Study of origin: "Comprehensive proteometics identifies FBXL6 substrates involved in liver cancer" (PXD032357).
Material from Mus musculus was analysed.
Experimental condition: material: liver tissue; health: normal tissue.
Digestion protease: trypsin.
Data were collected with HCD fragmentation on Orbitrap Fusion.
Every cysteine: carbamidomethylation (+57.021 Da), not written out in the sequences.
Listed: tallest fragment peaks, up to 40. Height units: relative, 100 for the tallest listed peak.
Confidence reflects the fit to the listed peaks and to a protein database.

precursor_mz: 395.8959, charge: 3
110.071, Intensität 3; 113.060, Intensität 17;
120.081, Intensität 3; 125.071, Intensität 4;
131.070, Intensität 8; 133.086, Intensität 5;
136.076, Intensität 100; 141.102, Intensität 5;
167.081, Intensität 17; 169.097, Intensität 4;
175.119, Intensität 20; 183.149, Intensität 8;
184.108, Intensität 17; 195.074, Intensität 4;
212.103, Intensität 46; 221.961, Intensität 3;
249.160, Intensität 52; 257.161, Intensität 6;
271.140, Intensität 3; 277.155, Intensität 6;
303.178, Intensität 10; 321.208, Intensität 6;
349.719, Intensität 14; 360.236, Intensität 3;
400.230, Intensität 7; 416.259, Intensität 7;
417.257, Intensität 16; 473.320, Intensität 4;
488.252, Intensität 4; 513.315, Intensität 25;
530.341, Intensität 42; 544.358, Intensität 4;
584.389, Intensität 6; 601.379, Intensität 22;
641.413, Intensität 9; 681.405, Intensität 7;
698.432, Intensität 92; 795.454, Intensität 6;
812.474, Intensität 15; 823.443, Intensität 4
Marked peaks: 136.076 [immonium Y] | 698.432 [y5+] | 249.160 [a2+] | 212.103 [internal-PN] | 530.341 [y3+] | 513.315 [y3-NH3+] | 601.379 [y4+] | 175.119 [y1+] | 184.108 [internal-PN-CO] | 417.257 [y2+] | 812.474 [y6+] | 349.719 [y5++] | 681.405 [y5-NH3+] | 400.230 [y2-NH3+] | 277.155 [b2+] | 257.161 [y3-NH3++] | 795.454 [y6-NH3+] | 141.102 [internal-PA-CO] | 169.097 [internal-PA] | 488.252 [b4+]
Interpretation: YLPNPALK[+114.0429]R 99%
Monoisotopic mass: 1184.6666 Da
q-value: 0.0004
Protein: Cytochrome P450 1A2 (Cyp1a2, P00186)
Position in protein: 243-251
Order taken from the database: Y1-L2